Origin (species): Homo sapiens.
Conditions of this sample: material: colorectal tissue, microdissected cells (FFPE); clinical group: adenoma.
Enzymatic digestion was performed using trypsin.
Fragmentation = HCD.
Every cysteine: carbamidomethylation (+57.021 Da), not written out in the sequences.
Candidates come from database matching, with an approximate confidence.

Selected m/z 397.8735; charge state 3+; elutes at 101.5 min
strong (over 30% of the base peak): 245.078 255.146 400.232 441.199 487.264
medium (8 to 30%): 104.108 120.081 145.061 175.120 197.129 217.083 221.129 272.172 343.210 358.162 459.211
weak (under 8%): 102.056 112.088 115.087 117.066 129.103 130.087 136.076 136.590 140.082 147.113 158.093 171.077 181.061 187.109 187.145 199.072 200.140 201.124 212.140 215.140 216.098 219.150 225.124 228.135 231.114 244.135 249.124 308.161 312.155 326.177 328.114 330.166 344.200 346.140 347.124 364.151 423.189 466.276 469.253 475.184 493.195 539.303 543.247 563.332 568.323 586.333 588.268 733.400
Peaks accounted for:
  175.120 y1 +R
  272.172 y2 +P
  136.590 y2 2+
  343.210 y3 +A
  400.232 y4 +G
  487.264 y5 +S
  244.135 y5 2+
  586.333 y6 +V
  733.400 y7 +F
  245.078 b2 +DE
  358.162 b3 +I
  459.211 b4 +T
  158.093 y1-NH3
  255.146 y2-NH3
  469.253 y5-H2O
  568.323 y6-H2O
  441.199 b4-H2O
  588.268 b5-H2O
  217.083 a2
  330.166 a3
  117.066 internal SG-CO
  145.061 internal SG
  187.109 internal VS
  187.145 internal IT-CO
  197.129 internal IT-H2O
  215.140 internal IT
  216.098 internal SGA
  221.129 internal TF-CO
  231.114 internal TF-H2O
  249.124 internal TF
  102.056 immonium E
  112.088 immonium R-NH3
  120.081 immonium F
Peptide matches:
* DEITFVSGAPR [99%]
Molecular formula: C52H82N14O18
Precursor error: +4.6 ppm
Intensity explained: 81%
Bond coverage: 9 of 10
From protein: Integrin alpha-6 (ITGA6, P23229)
Protein positions: 311-321
Protein's organism: Homo sapiens
Precursor neutral mass: 1190.599 Da